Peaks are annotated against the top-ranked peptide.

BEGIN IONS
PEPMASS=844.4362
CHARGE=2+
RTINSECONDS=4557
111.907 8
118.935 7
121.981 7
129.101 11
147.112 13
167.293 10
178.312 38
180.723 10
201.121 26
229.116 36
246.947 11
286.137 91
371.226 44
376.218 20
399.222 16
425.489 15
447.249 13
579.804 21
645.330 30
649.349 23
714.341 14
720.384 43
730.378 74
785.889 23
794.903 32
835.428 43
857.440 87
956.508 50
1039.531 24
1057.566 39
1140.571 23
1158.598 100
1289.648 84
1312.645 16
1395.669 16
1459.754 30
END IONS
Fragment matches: 147.112 [y1], 376.218 [y3], 447.249 [y4], 649.349 [y6], 720.384 [y7], 857.440 [y8], 956.508 [y9], 1057.566 [y10], 1158.598 [y11], 579.804 [y11^2], 1289.648 [y12], 645.330 [y12^2], 1459.754 [y14], 730.378 [y14^2], 794.903 [y15^2], 229.116 [b2], 286.137 [b3], 399.222 [b4], 1039.531 [b10], 1140.571 [b11], 1312.645 [b13], 129.101 [y1-18], 785.889 [y15-18^2], 714.341 [b7-18], 1395.669 [b14-18], 201.121 [a2], 371.226 [a4], 835.428 [prec-18^2]
Candidate peptides: {"VEGLMTTVHATTATQK": "confident, 99%"}
Modifications: none | Chemical formula: C71H122N20O25S | Monoisotopic mass: 1686.8611 Da | Intensity explained: 91% | Cleavages seen: 14 of 15 | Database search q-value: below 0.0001 | Measured neutral mass: 1686.858 Da | Residues the ladder does not order: T14-Q15

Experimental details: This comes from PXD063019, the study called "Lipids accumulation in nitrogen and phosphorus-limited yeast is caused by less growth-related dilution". Species listed for the study: Yarrowia lipolytica and Rhodotorula toruloides. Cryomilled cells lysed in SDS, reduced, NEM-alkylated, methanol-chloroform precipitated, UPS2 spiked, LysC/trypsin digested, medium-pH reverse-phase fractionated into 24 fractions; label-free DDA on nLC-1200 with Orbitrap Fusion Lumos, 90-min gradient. Protease used: trypsin. Tandem mass spectra were obtained by HCD.